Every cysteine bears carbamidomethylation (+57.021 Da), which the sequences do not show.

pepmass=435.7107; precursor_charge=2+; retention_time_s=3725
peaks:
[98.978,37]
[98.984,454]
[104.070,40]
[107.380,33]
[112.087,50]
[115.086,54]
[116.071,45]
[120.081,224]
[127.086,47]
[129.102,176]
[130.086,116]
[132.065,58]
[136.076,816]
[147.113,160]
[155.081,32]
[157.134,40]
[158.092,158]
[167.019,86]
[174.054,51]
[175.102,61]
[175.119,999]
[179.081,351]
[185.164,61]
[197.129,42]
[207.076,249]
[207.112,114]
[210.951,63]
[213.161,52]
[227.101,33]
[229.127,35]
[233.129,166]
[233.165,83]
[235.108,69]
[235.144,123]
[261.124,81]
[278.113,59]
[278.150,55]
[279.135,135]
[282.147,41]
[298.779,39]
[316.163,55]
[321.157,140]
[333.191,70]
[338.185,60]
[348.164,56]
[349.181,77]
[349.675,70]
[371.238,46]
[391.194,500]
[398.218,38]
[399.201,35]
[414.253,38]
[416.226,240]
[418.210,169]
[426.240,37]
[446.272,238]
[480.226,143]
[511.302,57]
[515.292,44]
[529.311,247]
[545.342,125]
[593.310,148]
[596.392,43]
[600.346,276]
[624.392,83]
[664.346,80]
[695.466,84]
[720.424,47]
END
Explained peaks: 175.119 is y1, 480.226 is y4, 593.310 is y5, 664.346 is y6, 207.076 is b1, 278.113 is b2, 391.194 is b3, 158.092 is y1-NH3, 229.127 is y2-NH3, 416.226 is y4-CH4SO, 529.311 is y5-CH4SO, 600.346 is y6-CH4SO, 179.081 is a1, 112.087 is imm(R-NH3), 136.076 is imm(Y)
Peptide matches: {"[+43.0058]-YAISM[+15.9949]AR": "90%"}
Error: +0.4 ppm | Share of listed intensity explained: 49% | Bonds covered: 4 of 6 | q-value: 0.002 | Organism: Homo sapiens

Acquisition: This sample is of Homo sapiens origin. Protein cleavage by trypsin. Acquired on Orbitrap Fusion Lumos with HCD.